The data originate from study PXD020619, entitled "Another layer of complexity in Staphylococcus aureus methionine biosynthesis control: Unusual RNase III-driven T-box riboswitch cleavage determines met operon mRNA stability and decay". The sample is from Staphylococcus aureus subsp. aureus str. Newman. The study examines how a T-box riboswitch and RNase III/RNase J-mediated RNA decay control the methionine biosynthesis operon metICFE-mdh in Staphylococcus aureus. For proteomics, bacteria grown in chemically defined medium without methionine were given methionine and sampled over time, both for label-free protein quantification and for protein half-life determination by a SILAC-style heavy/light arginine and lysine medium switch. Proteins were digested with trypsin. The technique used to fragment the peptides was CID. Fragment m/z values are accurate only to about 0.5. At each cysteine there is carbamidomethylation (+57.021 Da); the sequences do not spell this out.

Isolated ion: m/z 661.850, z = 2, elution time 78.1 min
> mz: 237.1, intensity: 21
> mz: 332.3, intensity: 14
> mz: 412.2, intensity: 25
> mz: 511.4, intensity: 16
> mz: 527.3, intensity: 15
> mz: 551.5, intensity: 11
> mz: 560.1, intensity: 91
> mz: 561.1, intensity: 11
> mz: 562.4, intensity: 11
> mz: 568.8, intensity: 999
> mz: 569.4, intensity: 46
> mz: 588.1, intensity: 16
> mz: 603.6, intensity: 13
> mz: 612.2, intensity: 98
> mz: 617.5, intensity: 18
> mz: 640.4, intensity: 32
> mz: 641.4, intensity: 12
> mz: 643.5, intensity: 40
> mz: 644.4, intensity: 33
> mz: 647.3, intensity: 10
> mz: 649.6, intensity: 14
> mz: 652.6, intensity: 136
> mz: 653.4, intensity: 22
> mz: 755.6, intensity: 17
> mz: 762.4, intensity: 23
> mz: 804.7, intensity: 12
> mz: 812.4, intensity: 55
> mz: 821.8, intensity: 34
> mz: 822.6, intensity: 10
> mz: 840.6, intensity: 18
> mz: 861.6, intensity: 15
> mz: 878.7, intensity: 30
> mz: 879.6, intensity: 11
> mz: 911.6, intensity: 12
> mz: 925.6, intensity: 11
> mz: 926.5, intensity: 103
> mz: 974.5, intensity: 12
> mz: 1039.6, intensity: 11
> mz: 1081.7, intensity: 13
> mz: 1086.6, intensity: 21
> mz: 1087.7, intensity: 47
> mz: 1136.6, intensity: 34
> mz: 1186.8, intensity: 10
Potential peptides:
- VSPINGDLDGLGR[+10.0083] | high, 99%
Modifications: a heavy SILAC label on R13
Chemical formula: C49[13C]6H93N13[15N]4O20
Theoretical neutral mass: 1321.6865 Da
Intensity explained: 73%
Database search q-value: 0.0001
From protein: Uncharacterized protein (NWMN_2434, A0A0H3KAH3)
Taxon: Staphylococcus aureus
Observed mass: 1321.685 Da
Order not shown by the fragments: P3-I4, G6-D7, G10-R13
Marked peaks: 412.2 = y4, 527.3 = y5, 560.1 = y11-H2O²⁺, 568.8 = y11²⁺, 612.2 = y12²⁺, 640.4 = y6, 641.4 = y6+i, 652.6 = prec-H2O²⁺, 812.4 = y8, 926.5 = y9, 1136.6 = y11